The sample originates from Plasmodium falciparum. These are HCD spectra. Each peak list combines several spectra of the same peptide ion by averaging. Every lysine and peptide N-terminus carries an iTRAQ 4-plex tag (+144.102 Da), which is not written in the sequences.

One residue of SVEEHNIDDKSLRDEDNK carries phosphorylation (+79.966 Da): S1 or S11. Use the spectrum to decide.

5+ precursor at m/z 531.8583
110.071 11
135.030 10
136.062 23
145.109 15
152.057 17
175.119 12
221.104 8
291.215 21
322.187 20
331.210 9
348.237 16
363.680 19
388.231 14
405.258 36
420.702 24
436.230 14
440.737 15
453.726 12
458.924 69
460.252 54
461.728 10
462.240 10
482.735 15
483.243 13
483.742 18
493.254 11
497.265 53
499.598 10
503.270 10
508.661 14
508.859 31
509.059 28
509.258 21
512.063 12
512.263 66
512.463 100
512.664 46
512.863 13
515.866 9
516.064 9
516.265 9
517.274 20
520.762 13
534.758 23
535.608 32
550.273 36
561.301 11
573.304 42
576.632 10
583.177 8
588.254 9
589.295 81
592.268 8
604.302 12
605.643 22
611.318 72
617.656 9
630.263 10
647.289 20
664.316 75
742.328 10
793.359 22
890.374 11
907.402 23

Ion(s) b6 2+ at 420.702, b3 at 460.252 and b4 at 589.295: match for S11, no match for S1. S11 bears the modification, and the peptide is SVEEHNIDDKS[Phospho]LRDEDNK.

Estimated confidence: 0.99
Peaks accounted for: 110.071 immonium H, 145.109 intact tag, 291.215 y1, 331.210 b2, 363.680 b5 2+, 388.231 y2-NH3, 405.258 y2, 420.702 b6 2+, 460.252 b3, 512.263 prec-H3PO4 5+, 512.463 prec-H3PO4 5+ M+1, 512.664 prec-H3PO4 5+ M+2, 512.863 prec-H3PO4 5+ M+3, 517.274 y7 2+, 534.758 b8 2+, 561.301 a4, 589.295 b4, 592.268 b9 2+